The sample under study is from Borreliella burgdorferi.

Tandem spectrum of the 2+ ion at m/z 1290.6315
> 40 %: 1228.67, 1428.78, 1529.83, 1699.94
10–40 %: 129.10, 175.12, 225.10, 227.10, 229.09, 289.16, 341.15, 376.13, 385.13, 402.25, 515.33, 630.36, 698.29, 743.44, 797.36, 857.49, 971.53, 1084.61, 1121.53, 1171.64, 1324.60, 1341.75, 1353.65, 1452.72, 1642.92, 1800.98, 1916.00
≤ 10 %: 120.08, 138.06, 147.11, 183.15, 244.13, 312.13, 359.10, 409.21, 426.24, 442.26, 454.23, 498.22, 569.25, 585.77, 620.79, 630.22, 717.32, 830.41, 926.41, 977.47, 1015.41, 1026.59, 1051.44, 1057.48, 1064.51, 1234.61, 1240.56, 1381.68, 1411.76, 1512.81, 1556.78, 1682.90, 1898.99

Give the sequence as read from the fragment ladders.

The precursor's neutral mass is 2579.248 Da, given m/z 1290.6315 and charge 2+.

y series from the C-terminal end, starting value H2O + H+ (19.018):
y1 175.12: +156.10 = R
y2 289.16: +114.04 = N
y3 402.25: +113.09 = L/I
y4 515.33: +113.08 = L/I
y5 630.36: +115.03 = D
y6 743.44: +113.08 = L/I
y7 857.49: +114.05 = N
y8 971.53: +114.04 = N
y9 1084.61: +113.08 = L/I
y10 1171.64: +87.03 = S
y11 1228.67: +57.03 = G
y12 1341.75: +113.08 = L/I
y13 1428.78: +87.03 = S
y14 1529.83: +101.05 = T
y15 1642.92: +113.09 = L/I
y16 1699.94: +57.02 = G
y17 1800.98: +101.04 = T
y18 1916.00: +115.02 = D
Last y ion to whole peptide (MH+): 664.26 = a gap (residues unknown)

b ladder, starting at 1.007 for a proton, read from the N-terminus:
b2 229.09: +228.08 = possibly M + P, or N + N
b3 376.13: +147.04 = M(+15.99)
b ion 1051.44: +675.31 = a gap (residues unknown)

Given the precursor mass, the b ion at 376.13 and the y ion at 1916.00 break bonds that are 289.13 apart: a gap (residues unknown)

Putting the steps together: <gap 228.08>M[Oxidation]<gap 289.13>DTGLTSLGSLNNLDLLNR. This is not a full sequence. Each L may be isoleucine.

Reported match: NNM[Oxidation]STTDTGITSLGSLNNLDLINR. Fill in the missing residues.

NN weighs 228.086, for the gap of 228.08.
STT weighs 289.127, for the gap of 289.13.
Peptide mass: 2579.250 Da (calculated).

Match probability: 99%
Peak labels:
- 175.12: y1
- 229.09: b2
- 289.16: y2
- 312.13: b3-CH4SO
- 359.10: b3-NH3
- 376.13: b3
- 402.25: y3
- 515.33: y4
- 630.36: y5
- 743.44: y6
- 857.49: y7
- 971.53: y8
- 1051.44: b10
- 1084.61: y9
- 1171.64: y10
- 1228.67: y11
- 1341.75: y12
- 1411.76: y13-NH3
- 1428.78: y13
- 1512.81: y14-NH3
- 1529.83: y14
- 1642.92: y15
- 1682.90: y16-NH3
- 1699.94: y16
- 1800.98: y17
- 1898.99: y18-NH3
- 1916.00: y18